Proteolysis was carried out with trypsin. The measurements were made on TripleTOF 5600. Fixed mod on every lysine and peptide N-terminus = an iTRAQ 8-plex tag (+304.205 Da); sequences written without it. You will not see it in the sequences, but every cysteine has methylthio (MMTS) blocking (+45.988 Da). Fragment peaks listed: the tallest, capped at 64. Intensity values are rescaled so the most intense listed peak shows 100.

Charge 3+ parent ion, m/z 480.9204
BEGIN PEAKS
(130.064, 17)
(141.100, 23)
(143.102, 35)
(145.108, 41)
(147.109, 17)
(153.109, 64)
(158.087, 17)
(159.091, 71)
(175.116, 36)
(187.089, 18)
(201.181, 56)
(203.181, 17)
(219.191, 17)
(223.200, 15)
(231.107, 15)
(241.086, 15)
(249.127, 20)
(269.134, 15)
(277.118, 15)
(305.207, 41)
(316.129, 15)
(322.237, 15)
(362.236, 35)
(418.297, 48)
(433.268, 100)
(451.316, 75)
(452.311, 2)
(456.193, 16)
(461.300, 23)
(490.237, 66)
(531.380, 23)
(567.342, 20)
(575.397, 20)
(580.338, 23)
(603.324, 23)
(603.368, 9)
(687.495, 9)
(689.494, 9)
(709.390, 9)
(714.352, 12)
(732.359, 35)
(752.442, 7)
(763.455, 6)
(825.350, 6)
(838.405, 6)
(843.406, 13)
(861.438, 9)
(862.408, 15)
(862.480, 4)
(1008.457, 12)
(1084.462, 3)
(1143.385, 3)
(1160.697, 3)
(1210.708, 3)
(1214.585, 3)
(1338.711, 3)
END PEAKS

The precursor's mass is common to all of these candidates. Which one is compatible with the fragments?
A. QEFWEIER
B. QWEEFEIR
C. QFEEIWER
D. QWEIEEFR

C: QFEEIWER. Matched b and y fragment ions: 4 for A, 2 for B, 7 for C and 2 for D.

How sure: firm
Peak identities:
175.116,y1
490.237,y3
603.324,y4
732.359,y5
1008.457,y7
433.268,b1
580.338,b2
709.390,b3
838.405,b4
714.352,y5-H2O
843.406,y6-H2O
159.091,imm. W